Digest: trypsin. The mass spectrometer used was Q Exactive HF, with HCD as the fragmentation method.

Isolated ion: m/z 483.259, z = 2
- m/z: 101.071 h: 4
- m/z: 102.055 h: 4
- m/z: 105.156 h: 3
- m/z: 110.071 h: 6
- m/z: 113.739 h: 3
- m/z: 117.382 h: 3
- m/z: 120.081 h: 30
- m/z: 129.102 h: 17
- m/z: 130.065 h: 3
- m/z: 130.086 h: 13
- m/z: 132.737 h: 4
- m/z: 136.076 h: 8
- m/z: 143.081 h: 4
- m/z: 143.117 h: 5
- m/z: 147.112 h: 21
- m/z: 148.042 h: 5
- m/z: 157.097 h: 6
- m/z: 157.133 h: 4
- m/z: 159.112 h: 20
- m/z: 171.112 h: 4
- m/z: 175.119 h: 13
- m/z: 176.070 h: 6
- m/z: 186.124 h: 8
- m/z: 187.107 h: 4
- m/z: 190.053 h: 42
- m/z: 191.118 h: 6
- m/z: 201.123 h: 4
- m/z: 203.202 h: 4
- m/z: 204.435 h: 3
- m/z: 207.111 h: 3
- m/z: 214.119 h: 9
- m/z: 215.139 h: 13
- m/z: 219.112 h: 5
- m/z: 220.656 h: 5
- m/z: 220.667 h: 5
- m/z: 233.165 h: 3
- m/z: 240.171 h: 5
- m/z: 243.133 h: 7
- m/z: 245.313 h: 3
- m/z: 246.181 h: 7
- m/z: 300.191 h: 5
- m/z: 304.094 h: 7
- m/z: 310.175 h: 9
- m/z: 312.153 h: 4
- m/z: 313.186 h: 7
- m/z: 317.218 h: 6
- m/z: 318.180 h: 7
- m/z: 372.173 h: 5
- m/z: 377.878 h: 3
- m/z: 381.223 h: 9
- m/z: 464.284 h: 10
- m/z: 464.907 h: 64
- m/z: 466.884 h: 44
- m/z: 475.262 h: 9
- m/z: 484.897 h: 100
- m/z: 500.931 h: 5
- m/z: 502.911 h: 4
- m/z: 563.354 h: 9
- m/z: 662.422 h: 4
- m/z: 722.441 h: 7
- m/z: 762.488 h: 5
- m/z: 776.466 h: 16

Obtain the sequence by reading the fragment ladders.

The precursor is at m/z 483.259, its charge is 2+, and its neutral mass is 964.503 Da.

Here is the y series, read from the C-terminus and starting from water plus a proton (19.018):
y1 147.112: +128.094 = K
y2 246.181: +99.069 = V
y3 317.218: +71.037 = A
y4 464.284: +147.066 = F
y5 563.354: +99.070 = V
y6 662.422: +99.068 = V
y7 776.466: +114.044 = N
From the last y ion to the intact peptide (MH+): 189.04 = M(+15.99) with the terminal +42.01

With a proton (1.007) as the starting point, the b ladder from the N-terminus reads:
b1 190.053: +189.046 = M(+15.99) with the terminal +42.01
b2 304.094: +114.041 = N

matched_peptide = [+42.0106]-M[+15.9949]NVVFAVK; calculated_mass = 964.505 Da.

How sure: 0.99
Assigned peaks:
120.081,imm F
129.102,y1-H2O
130.086,y1-NH3
147.112,y1
190.053,b1
246.181,y2
300.191,y3-NH3
304.094,b2
313.186,internal NVV
317.218,y3
318.180,internal VFA
464.284,y4
563.354,y5
662.422,y6
776.466,y7